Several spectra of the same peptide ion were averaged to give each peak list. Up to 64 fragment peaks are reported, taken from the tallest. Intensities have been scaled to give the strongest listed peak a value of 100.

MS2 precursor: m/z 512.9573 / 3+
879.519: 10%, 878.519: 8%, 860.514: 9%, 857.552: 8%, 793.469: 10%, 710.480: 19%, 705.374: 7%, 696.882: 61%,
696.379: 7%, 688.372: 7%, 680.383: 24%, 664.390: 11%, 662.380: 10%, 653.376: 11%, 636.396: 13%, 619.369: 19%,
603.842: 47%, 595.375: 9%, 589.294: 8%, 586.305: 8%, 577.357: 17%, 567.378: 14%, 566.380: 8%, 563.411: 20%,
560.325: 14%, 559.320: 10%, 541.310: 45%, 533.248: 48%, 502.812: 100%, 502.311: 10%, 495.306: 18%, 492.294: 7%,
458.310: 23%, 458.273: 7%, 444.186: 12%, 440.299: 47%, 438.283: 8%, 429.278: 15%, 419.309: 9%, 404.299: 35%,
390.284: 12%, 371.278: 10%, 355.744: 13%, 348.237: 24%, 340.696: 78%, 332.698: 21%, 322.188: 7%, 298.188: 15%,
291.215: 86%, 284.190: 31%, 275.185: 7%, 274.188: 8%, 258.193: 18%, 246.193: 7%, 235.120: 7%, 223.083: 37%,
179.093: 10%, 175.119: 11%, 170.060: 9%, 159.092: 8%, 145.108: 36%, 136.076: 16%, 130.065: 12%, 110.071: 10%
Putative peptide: [+144.1021]-WSDFFFK[+144.1021]K[+144.1021]
Match confidence: very strong, 99%
PTMs: an iTRAQ 4-plex tag on the N-terminus, an iTRAQ 4-plex tag on K7 and an iTRAQ 4-plex tag on K8 | Share of listed intensity explained: 33%
Marked peaks:
  502.812 y5++
  291.215 y1
  533.248 b3
  603.842 y7++
  145.108 intact tag
  563.411 y2
  710.480 y3
  429.278 y4++
  560.325 y6++
  355.744 y3++
  159.092 Imm-W
  857.552 y4
  274.188 y1-NH3

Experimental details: organism=Plasmodium falciparum. Note that fragmentation was by HCD.